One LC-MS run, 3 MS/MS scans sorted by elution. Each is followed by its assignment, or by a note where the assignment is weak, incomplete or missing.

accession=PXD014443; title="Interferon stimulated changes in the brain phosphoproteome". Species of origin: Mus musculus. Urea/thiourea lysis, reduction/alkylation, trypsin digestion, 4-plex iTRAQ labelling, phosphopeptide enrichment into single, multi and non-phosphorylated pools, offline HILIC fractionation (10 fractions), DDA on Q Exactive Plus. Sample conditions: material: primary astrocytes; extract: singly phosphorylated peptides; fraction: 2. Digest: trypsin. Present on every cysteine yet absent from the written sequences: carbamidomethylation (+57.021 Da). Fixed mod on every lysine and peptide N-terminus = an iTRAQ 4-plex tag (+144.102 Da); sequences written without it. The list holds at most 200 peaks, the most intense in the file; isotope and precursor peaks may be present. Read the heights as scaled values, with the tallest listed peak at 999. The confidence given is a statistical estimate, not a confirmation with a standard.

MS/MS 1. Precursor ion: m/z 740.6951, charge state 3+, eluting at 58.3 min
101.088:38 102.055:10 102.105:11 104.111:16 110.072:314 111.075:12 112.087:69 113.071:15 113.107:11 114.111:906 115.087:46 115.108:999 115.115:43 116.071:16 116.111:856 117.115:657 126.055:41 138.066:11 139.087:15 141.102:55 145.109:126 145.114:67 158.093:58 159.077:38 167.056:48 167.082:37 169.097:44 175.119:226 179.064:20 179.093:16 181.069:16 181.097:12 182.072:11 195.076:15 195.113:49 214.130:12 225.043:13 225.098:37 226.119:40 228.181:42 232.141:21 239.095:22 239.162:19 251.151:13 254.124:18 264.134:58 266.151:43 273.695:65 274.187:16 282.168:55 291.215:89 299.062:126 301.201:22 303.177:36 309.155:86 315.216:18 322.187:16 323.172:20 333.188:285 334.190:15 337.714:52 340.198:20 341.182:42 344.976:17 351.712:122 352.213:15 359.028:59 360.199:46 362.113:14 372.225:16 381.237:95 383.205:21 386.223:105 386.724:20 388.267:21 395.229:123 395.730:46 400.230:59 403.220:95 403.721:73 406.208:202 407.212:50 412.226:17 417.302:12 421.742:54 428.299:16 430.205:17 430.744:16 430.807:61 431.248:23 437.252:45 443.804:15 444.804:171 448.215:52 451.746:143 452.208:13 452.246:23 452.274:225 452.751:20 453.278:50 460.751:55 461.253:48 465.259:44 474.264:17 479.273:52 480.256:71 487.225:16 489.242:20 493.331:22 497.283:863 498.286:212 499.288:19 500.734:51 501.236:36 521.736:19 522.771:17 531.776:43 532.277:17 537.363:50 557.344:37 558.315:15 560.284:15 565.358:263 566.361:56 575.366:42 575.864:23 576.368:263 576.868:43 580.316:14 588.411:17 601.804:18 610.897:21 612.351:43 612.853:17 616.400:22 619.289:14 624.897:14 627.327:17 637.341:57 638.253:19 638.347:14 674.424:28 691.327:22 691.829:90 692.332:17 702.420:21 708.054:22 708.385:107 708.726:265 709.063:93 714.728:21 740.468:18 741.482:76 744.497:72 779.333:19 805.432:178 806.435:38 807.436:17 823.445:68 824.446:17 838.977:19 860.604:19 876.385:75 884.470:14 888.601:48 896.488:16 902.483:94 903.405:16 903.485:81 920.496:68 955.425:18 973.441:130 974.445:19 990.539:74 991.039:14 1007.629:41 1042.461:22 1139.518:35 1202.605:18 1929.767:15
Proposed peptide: HVALHSASN(deam)GT(ph)PPAGTPPGAR
Confidence in the match: 60%
Alternative assignments: HVALHSASNGTPPAGT(ph)PPGAR isolated at M+1 (confidence 25%); HVALHS(ph)ASNGTPPAGTPPGAR isolated at M+1 (confidence 5%)
Ions assigned (first sequence): {"110.072": "imm(H)", "111.075": "imm(H) 13C", "112.087": "imm(R-NH3)", "114.111": "reporter ion", "115.108": "reporter ion", "115.115": "reporter ion", "116.111": "reporter ion", "117.115": "reporter ion", "141.102": "int PA-CO", "145.109": "tag ion", "158.093": "y1-NH3", "159.077": "int SA", "169.097": "int PA", "175.119": "y1", "195.113": "int PP", "225.098": "int HS", "226.119": "int PAG", "251.151": "int LH", "266.151": "int PPA", "282.168": "b1", "303.177": "y3", "322.187": "int ALH", "323.172": "int PPAG", "351.712": "b5++", "352.213": "b5++ 13C", "381.237": "b2", "383.205": "y4-NH3", "386.223": "b6-H2O++", "386.724": "b6-H2O++ 13C", "395.229": "b6++", "395.730": "b6++ 13C", "400.230": "y4", "403.220": "y9-H2O++", "403.721": "y9-H2O++ 13C", "412.226": "y9++", "421.742": "b7-H2O++", "430.744": "b7++", "451.746": "y10-H2O++", "452.246": "y10-H2O++ 13C", "452.274": "b3", "452.751": "y10-H2O++ 13C2", "453.278": "b3 13C", "460.751": "y10++", "461.253": "y10++ 13C", "465.259": "b8-H2O++", "474.264": "b8++", "480.256": "y5-NH3", "497.283": "y5", "498.286": "y5 13C", "499.288": "y5 13C2", "522.771": "b9-H2O++", "531.776": "b9++", "532.277": "b9++ 13C", "537.363": "a4", "560.284": "b10++", "565.358": "b4", "566.361": "b4 13C", "580.316": "y6-H2O", "601.804": "b11-H3PO4++", "637.341": "y7-H2O", "638.347": "y7-H2O 13C", "674.424": "a5", "702.420": "b5", "708.385": "y8-H2O", "805.432": "y9-H2O", "806.435": "y9-H2O 13C", "807.436": "y9-H2O 13C2", "823.445": "y9", "824.446": "y9 13C", "876.385": "y18-NH3++", "902.483": "y10-H2O", "903.485": "y10-H2O 13C", "920.496": "y10", "1202.605": "b11-H3PO4"}

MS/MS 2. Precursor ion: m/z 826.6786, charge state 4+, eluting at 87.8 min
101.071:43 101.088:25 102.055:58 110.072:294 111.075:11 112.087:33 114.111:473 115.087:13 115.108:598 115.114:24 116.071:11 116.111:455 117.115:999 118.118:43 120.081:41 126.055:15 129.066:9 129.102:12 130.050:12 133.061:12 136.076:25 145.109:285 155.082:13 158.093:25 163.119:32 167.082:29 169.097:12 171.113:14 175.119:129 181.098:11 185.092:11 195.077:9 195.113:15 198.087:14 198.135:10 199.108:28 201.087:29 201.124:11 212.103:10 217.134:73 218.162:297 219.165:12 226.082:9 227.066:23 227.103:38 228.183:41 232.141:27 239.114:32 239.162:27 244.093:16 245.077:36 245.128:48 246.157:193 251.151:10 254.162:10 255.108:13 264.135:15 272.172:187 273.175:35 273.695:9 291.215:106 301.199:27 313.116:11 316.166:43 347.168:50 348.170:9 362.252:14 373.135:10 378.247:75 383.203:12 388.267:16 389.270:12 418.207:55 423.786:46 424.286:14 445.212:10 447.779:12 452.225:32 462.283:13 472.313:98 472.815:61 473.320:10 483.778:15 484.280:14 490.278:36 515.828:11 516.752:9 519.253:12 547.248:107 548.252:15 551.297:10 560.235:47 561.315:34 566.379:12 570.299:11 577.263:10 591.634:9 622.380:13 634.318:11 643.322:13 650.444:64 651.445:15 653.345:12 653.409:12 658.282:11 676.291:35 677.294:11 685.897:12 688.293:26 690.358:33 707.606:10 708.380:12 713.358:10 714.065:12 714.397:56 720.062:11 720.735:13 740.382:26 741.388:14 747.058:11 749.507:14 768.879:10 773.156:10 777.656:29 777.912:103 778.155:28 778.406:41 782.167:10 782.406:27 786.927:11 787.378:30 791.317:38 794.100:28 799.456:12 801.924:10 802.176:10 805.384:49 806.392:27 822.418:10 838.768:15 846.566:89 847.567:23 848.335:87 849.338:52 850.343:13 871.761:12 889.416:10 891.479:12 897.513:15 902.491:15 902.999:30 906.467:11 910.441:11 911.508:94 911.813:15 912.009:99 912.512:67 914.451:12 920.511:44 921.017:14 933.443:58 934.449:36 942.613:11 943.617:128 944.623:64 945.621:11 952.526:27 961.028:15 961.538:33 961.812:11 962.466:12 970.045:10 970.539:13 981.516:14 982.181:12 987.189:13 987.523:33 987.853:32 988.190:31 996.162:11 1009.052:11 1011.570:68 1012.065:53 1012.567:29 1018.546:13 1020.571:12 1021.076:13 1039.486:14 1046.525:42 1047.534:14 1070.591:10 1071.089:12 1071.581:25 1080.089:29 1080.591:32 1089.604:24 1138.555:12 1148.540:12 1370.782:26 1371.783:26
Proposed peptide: TPFAEDQLHTVPERS(ph)PENSPPVKSK isolated at M+1
Confidence in the match: 55%
Alternative assignments: TPFAEDQLHTVPERSPENS(ph)PPVKSK isolated at M+1 (confidence 25%); TPFAEDQLHT(ph)VPERSPENSPPVKSK isolated at M+1 (confidence 15%)
The doubt is over which residue is modified.
Ions assigned (first sequence): {"101.071": "imm(Q)", "102.055": "imm(E)", "110.072": "imm(H)", "111.075": "imm(H) 13C", "112.087": "imm(R-NH3)", "114.111": "reporter ion", "115.108": "reporter ion", "115.114": "reporter ion", "116.111": "reporter ion", "117.115": "reporter ion", "118.118": "reporter ion 13C", "120.081": "imm(F)", "145.109": "tag ion", "167.082": "int SP-H2O", "185.092": "int SP", "195.113": "int PP", "199.108": "int PE-CO", "201.087": "int AE", "201.124": "int TV", "217.134": "int PF-CO", "218.162": "a1", "219.165": "a1 13C", "227.066": "int ED-H2O", "227.103": "int PE", "239.114": "int HT", "244.093": "int DQ", "245.077": "int ED", "245.128": "int PF", "246.157": "b1", "251.151": "int LH", "291.215": "y1", "316.166": "int PFA", "373.135": "int EDQ", "378.247": "y2", "383.203": "int PER", "423.786": "y5++", "424.286": "y5++ 13C", "462.283": "a3", "472.313": "y6++", "472.815": "y6++ 13C", "473.320": "y6++ 13C2", "490.278": "b3", "515.828": "y7++", "560.235": "int PFAED", "561.315": "b4", "566.379": "int PPVK", "650.444": "y3", "651.445": "y3 13C", "653.409": "int PPVKS", "685.897": "y10++", "688.293": "int PFAEDQ", "690.358": "b5", "749.507": "y4", "787.378": "b6-H2O", "801.924": "prec-H3PO4++++", "802.176": "prec-H3PO4++++ 13C", "805.384": "b6", "806.392": "b6 13C", "846.566": "y5", "847.567": "y5 13C", "911.508": "y14-H3PO4++", "912.009": "y14-H3PO4++ 13C", "912.512": "y14-H3PO4++ 13C2", "933.443": "b7", "934.449": "b7 13C", "943.617": "y6", "944.623": "y6 13C", "945.621": "y6 13C2", "1011.570": "y16-H3PO4++", "1012.065": "y16-H3PO4++ 13C", "1012.567": "y16-H3PO4++ 13C2", "1046.525": "b8", "1047.534": "b8 13C", "1080.089": "y17-H3PO4++", "1080.591": "y17-H3PO4++ 13C", "1370.782": "y10", "1371.783": "y10 13C"}

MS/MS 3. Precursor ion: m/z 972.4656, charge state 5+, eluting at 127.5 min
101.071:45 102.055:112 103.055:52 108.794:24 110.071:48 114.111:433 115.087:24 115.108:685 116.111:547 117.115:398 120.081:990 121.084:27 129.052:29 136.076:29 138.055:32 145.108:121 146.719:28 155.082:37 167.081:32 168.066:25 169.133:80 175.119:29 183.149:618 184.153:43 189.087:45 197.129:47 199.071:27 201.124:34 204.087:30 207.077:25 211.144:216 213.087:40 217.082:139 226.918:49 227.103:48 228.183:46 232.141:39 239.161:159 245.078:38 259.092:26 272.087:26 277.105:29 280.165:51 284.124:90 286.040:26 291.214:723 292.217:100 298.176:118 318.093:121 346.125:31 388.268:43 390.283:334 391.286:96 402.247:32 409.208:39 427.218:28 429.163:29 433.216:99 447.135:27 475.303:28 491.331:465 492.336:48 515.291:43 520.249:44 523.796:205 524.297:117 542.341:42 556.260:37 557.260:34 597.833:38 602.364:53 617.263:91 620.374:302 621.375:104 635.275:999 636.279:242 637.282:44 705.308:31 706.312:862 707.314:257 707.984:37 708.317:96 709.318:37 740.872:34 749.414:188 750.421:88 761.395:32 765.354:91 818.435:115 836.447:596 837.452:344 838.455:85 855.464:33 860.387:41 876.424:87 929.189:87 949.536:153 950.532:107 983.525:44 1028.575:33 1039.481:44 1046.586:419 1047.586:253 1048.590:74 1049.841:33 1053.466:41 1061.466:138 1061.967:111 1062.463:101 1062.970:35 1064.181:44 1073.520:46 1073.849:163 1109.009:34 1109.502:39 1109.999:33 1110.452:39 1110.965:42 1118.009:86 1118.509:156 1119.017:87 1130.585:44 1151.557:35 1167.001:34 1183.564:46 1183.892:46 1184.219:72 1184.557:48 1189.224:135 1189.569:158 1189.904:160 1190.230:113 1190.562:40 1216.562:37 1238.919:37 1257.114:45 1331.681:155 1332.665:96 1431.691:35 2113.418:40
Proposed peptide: SNSSDAPGEES(ph)SSETEKEIPVEQKEGAFSNFPISEETVK isolated at M+2
Confidence in the match: 25%
Alternative assignments: SNSSDAPGEESS(ph)SETEKEIPVEQKEGAFSNFPISEETVK isolated at M+2 (confidence 20%); SNSSDAPGEESSS(ph)ETEKEIPVEQKEGAFSNFPISEETVK isolated at M+2 (confidence 20%); SNSSDAPGEESSSET(ph)EKEIPVEQKEGAFSNFPISEETVK isolated at M+2 (confidence 15%)
The doubt is over which residue is modified.
Ions assigned (first sequence): {"101.071": "imm(Q)", "102.055": "imm(E)", "114.111": "reporter ion", "115.108": "reporter ion", "116.111": "reporter ion", "117.115": "reporter ion", "120.081": "imm(F)", "121.084": "imm(F) 13C", "145.108": "tag ion", "155.082": "int PG", "169.133": "int PV-CO", "183.149": "int IP-CO", "184.153": "int IP-CO 13C", "189.087": "int SE-CO", "197.129": "int PV", "199.071": "int SE-H2O", "201.124": "int IS", "211.144": "int IP", "217.082": "int SE", "232.141": "b1", "259.092": "int EE", "280.165": "int PIS-H2O", "284.124": "int DAP", "291.214": "y1", "292.217": "y1 13C", "298.176": "int PIS", "346.125": "int SEE", "390.283": "y2", "391.286": "y2 13C", "402.247": "int EK", "427.218": "int PISE", "433.216": "b3", "491.331": "y3", "492.336": "y3 13C", "520.249": "b4", "523.796": "y8++", "524.297": "y8++ 13C", "556.260": "int PISEE", "557.260": "int PISEE 13C", "602.364": "y4-H2O", "617.263": "b5-H2O", "620.374": "y4", "621.375": "y4 13C", "635.275": "b5", "636.279": "b5 13C", "637.282": "b5 13C2", "706.312": "b6", "707.314": "b6 13C", "708.317": "b6 13C2", "709.318": "b6 13C3", "749.414": "y5", "750.421": "y5 13C", "818.435": "y6-H2O", "836.447": "y6", "837.452": "y6 13C", "838.455": "y6 13C2", "855.464": "int PVEQKE", "860.387": "b8", "949.536": "y7", "950.532": "y7 13C", "1028.575": "y8-H2O", "1046.586": "y8", "1047.586": "y8 13C", "1048.590": "y8 13C2", "1061.466": "b18-H3PO4++", "1061.967": "b18-H3PO4++ 13C", "1062.463": "b18-H3PO4++ 13C2", "1062.970": "b18-H3PO4++ 13C3", "1110.452": "b18++", "1118.009": "b19-H3PO4++", "1118.509": "b19-H3PO4++ 13C", "1119.017": "b19-H3PO4++ 13C2", "1167.001": "b19++"}